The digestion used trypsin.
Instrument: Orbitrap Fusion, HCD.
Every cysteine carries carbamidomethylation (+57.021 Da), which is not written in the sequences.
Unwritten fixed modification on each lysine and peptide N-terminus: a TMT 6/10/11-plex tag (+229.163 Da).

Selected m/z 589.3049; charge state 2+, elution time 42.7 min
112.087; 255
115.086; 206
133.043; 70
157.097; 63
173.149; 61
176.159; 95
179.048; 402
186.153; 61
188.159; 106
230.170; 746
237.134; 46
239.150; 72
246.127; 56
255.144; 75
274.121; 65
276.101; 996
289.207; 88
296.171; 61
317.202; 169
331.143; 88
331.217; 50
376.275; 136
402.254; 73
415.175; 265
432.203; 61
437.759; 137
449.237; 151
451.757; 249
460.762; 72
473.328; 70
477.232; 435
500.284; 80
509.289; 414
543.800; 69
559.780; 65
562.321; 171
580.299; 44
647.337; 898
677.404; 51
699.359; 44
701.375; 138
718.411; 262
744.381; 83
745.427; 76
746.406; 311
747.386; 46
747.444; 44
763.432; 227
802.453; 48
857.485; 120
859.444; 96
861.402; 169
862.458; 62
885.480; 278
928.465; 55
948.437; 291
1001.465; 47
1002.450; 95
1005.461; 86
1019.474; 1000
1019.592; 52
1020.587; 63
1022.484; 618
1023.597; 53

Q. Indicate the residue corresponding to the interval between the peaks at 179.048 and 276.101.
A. For a gap of 97.053, the match is proline (P), with residue mass 97.053.

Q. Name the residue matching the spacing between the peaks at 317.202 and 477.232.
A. Subtraction gives 160.030, which matches the residue mass of cysteine (C) with carbamidomethylation (160.031).

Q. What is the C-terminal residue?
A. C (cysteine).

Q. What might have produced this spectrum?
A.
1. SCLGVRPC 0.98

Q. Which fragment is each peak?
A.
- 179.048: y(1)
- 276.101: y(2)
- 432.203: y(3)
- 701.375: y(6)
- 861.402: y(7)
- 317.202: b(1)
- 477.232: b(2)
- 647.337: b(4)
- 746.406: b(5)
- 451.757: b(6)^2+
- 500.284: b(7)^2+
- 415.175: y(3)-NH3
- 885.480: b(6)-NH3
- 289.207: a(1)
- 449.237: a(2)
- 562.321: a(3)
- 718.411: a(5)
- 580.299: precursor-H2O^2+
- 157.097: GV internal
- 246.127: CL-CO internal
- 274.121: CL internal
- 331.143: CLG internal
- 112.087: immonium R-NH3
- 133.043: immonium C(cam)
- 230.170: tag ion